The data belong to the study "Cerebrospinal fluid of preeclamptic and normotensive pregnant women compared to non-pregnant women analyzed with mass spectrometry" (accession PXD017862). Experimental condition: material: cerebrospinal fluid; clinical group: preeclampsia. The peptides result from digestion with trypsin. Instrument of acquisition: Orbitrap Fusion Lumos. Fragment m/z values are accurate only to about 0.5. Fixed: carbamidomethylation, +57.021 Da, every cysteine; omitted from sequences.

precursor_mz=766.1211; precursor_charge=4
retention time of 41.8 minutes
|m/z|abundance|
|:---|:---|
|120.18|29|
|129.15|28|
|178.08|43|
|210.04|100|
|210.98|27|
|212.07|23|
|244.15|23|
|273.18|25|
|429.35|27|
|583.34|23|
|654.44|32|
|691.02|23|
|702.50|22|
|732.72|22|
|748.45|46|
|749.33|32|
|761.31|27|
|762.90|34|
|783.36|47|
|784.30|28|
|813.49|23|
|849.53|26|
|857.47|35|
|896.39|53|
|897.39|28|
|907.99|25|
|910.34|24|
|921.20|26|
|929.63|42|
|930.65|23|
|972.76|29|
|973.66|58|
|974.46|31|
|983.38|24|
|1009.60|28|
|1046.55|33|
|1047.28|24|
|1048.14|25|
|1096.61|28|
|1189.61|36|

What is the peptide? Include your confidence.
SRWQQGNIFSCSVMHEALHNRFTQK 99%

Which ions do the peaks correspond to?
120.18	F immonium
129.15	y1-H2O
244.15	b2
429.35	b7++
691.02	y11++
849.53	y14++
857.47	b7
896.39	b22+++
910.34	b15++
929.63	y15++
972.76	b24+++ or y16++
1046.55	y17++
1096.61	y9-H2O

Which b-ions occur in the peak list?
b2, b7, b15 and b22.

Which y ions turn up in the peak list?
y11, y14, y15 and y17.